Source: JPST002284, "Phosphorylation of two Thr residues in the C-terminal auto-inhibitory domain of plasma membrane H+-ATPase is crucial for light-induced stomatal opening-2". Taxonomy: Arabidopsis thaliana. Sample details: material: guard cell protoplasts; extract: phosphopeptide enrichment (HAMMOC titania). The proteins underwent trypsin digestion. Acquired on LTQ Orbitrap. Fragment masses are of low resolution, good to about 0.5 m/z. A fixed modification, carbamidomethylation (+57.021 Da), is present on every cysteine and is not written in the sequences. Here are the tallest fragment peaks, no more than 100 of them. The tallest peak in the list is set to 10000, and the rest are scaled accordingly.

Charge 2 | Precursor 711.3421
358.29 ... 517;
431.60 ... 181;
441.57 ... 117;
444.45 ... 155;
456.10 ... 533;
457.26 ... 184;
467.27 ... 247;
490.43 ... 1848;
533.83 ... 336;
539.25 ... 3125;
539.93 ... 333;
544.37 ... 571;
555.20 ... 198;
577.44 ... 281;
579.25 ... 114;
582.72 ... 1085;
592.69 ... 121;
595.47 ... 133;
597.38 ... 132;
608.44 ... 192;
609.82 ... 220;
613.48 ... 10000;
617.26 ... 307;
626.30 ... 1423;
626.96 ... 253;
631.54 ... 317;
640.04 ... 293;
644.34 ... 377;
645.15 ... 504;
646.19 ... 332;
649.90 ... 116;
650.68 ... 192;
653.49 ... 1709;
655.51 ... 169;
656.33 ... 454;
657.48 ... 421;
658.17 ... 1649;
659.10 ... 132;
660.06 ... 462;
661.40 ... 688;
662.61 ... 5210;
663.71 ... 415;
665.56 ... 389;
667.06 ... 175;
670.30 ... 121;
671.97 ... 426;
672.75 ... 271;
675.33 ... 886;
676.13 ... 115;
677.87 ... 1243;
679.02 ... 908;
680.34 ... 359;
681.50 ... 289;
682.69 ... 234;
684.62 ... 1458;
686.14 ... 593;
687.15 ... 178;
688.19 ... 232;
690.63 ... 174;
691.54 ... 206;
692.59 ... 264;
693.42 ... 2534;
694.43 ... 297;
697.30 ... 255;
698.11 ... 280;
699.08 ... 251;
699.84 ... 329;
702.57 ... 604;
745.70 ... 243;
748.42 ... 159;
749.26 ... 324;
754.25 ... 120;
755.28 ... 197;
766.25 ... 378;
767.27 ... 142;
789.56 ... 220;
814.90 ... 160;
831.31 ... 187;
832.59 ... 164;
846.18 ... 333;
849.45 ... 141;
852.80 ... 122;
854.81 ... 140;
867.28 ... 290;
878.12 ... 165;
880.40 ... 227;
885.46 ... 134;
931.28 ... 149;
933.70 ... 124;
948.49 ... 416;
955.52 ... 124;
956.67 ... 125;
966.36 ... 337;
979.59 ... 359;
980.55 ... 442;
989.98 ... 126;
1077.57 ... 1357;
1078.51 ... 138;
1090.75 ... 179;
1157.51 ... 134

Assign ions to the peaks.
y6 (656.33) | y9 (980.55) | y10 (1077.57) | y11 2+ (582.72) | y12 2+ (626.30) | b6 (539.25) | y4-H3PO4 (358.29) | y10-H3PO4 (979.59) | y10-H3PO4 2+ (490.43) | b10-H2O (948.49) | prec-H3PO4 2+ (662.61) | y10 iso1 (1078.51)

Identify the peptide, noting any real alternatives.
{"AVSSPPQVTVGS(+79.97)GR": "almost certain"}

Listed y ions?
y6, y9, y10, y11 and y12.

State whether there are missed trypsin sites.
No missed sites.